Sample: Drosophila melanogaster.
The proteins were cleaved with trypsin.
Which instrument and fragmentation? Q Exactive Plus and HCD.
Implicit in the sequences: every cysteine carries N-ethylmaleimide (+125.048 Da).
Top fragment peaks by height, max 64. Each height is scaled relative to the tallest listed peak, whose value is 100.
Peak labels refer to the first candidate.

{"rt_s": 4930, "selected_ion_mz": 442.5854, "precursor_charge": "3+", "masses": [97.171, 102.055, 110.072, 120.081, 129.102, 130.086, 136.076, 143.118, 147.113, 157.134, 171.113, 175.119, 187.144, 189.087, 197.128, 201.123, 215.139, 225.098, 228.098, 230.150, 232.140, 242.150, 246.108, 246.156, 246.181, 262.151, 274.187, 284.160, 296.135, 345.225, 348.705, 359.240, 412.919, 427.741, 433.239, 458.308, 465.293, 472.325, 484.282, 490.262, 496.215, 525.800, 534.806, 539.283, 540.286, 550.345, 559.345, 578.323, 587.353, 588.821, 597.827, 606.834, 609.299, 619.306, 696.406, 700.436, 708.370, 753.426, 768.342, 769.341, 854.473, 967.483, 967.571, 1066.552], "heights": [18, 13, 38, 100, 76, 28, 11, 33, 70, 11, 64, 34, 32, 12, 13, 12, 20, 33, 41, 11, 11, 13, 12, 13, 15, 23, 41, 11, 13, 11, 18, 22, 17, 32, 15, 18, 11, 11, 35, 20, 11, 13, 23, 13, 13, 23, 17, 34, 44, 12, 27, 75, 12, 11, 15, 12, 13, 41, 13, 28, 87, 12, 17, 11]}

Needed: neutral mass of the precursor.
Applying (m/z − 1.00728) × 3 yields 1324.734 Da.

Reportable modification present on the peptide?
None to report.

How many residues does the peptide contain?
13 residues in total.

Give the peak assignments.
102.055 (imm. E), 110.072 (imm. H), 129.102 (y1-H2O), 130.086 (y1-NH3), 143.118 (a2), 147.113 (y1), 171.113 (b2), 187.144 (int. TI-CO), 189.087 (int. ST), 197.128 (int. TI-H2O), 215.139 (int. TI), 228.098 (int. GST-H2O), 230.150 (a3), 246.108 (int. GST), 246.181 (y2), 296.135 (int. TGH), 348.705 (y6++), 427.741 (y8++), 484.282 (y9++), 525.800 (y10-H2O++), 534.806 (y10++), 559.345 (y5), 578.323 (y11++), 597.827 (y12-H2O++), 606.834 (y12++), 696.406 (y6), 753.426 (y7), 854.473 (y8), 967.483 (b10)

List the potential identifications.
LGSTITGHAELVK
Conf.: 99%

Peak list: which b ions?
b2 and b10.

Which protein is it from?
Apoptosis inhibitor 5 homolog (cass, Q9V431), residues 205 to 217.

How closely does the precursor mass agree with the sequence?
The deviation from the calculated m/z of 442.5856 is -0.5 ppm.